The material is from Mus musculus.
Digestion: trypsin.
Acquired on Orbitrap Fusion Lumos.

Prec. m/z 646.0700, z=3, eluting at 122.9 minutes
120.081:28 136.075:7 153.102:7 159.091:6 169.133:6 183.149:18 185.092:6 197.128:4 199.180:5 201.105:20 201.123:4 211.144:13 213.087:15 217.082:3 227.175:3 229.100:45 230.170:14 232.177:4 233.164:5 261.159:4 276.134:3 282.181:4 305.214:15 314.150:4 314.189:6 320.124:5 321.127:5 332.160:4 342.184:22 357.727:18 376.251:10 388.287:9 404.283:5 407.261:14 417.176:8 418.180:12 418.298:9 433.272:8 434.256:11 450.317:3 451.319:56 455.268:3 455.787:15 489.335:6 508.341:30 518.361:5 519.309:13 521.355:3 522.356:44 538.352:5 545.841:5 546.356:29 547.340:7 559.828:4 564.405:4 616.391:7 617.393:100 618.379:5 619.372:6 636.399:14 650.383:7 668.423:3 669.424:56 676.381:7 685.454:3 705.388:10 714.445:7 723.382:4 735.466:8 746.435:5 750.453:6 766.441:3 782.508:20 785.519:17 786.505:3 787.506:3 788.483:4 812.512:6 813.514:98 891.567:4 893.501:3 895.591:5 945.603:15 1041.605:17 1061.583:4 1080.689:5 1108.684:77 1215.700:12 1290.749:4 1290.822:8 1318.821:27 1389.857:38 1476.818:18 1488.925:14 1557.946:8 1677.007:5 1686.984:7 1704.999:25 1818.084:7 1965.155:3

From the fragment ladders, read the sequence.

Given a precursor m/z of 646.0700 and a charge of 3+, the neutral mass equals 1935.188 Da.

y series, C-terminal end first, starting from the mass of water plus a proton (19.018):
y1 451.319: +432.301 = K(+304.21)
y2 522.356: +71.037 = A
y3 669.424: +147.068 = F
y4 782.508: +113.084 = L/I
y5 895.591: +113.083 = L/I
Final y -> MH+: 1040.60 = an unresolved gap

The b series goes from the N-terminus, and its starting value is a proton (1.007):
b1 376.251: +375.244 = A with the terminal +304.21
b2 433.272: +57.021 = G
b3 546.356: +113.084 = L/I
b4 617.393: +71.037 = A
b5 714.445: +97.052 = P
b6 813.514: +99.069 = V
b8 1041.605: +228.091 = a gap consistent with M + P, or N + N

From these steps alone: [TMTpro]-AGLAPV{228.091}LLFAK[TMTpro]. Leu and Ile weigh the same, so both are written L.

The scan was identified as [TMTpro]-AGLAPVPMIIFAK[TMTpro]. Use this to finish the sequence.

228.091 = PM (calculated 228.093)
Whole peptide: calculated 1935.188 Da, measured 1935.188.

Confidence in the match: almost certain, 99%
Fragment matches:
y1: 451.319
y2: 522.356
y3: 669.424
y4: 782.508
y5: 895.591
b1: 376.251
b2: 433.272
b3: 546.356
b4: 617.393
b5: 714.445
b6: 813.514
b8: 1041.605
a3: 518.361
a6: 785.519
LAP internal: 282.181
PMI internal: 342.184
PMII internal: 455.268
imm F: 120.081
whole tag: 305.214